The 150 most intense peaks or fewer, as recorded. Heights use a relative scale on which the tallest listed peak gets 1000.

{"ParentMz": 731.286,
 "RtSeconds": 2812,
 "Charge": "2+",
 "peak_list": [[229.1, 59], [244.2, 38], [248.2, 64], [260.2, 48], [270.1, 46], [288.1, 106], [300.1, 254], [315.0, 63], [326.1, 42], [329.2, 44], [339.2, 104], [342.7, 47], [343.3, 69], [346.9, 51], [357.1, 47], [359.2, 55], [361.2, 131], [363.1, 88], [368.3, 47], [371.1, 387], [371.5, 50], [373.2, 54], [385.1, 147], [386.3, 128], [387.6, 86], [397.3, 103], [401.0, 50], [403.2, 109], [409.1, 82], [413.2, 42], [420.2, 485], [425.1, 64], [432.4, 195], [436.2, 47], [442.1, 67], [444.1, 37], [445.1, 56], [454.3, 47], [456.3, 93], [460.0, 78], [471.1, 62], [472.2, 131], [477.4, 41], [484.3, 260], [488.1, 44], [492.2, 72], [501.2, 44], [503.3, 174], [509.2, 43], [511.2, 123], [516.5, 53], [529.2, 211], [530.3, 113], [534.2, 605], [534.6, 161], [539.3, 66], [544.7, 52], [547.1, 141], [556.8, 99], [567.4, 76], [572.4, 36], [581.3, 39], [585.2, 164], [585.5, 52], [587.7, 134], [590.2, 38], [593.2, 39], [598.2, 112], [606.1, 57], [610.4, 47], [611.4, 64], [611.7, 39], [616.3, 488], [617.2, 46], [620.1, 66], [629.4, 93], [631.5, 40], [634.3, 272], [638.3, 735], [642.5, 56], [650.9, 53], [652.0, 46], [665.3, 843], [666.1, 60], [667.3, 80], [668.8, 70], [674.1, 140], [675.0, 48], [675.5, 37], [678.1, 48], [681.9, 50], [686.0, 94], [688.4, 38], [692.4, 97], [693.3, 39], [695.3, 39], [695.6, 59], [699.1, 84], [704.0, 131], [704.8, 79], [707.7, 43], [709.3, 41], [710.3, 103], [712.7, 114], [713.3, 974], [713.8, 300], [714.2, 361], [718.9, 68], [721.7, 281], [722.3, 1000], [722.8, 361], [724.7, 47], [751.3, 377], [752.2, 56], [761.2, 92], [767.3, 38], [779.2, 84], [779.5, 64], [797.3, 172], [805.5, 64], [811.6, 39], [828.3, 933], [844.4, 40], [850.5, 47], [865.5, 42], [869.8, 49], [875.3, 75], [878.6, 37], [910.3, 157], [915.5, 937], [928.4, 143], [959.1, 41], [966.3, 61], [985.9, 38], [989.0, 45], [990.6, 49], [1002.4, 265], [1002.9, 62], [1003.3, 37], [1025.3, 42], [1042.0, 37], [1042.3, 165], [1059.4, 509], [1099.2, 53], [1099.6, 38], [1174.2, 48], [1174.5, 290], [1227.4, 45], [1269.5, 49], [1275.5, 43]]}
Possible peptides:
1. GETDGSSYMNGGMR (very strong)
Modifications: none
Molecular formula: C56H88N18O24S2
Neutral mass: 1460.557 Da
Fragment ions:
| m/z | ion |
|---|---|
| 260.2 | a3 |
| 270.1 | b3-H2O |
| 288.1 | b3 |
| 363.1 | y3 |
| 385.1 | b4-H2O |
| 403.2 | b4 |
| 420.2 | y4 |
| 442.1 | b5-H2O |
| 529.2 | b6-H2O |
| 534.2 | y5 |
| 547.1 | b6 |
| 587.7 | y11²⁺ |
| 616.3 | b7-H2O |
| 617.2 | b7-H2O isotope |
| 634.3 | b7 |
| 638.3 | y12²⁺ |
| 665.3 | y6 |
| 722.3 | precursor-H2O²⁺ |
| 797.3 | b8 |
| 828.3 | y7 |
| 910.3 | b9-H2O |
| 915.5 | y8 |
| 928.4 | b9 |
| 1002.4 | y9 |
| 1042.3 | b10 |
| 1059.4 | y10 |
| 1174.5 | y11 |
| 1269.5 | b13-H2O |
| 1275.5 | y12 |

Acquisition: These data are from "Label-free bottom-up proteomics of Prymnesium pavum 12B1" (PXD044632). The sample was taken from Prymnesium parvum. Sample conditions: strain: 12B1; material: lyophilized cell pellet; extract: tryptic peptides (urea/SDS lysate). Proteolytic enzyme: trypsin. Spectra from Orbitrap Fusion, fragmentation method CID. MS2 resolution: low (0.5 m/z tolerance).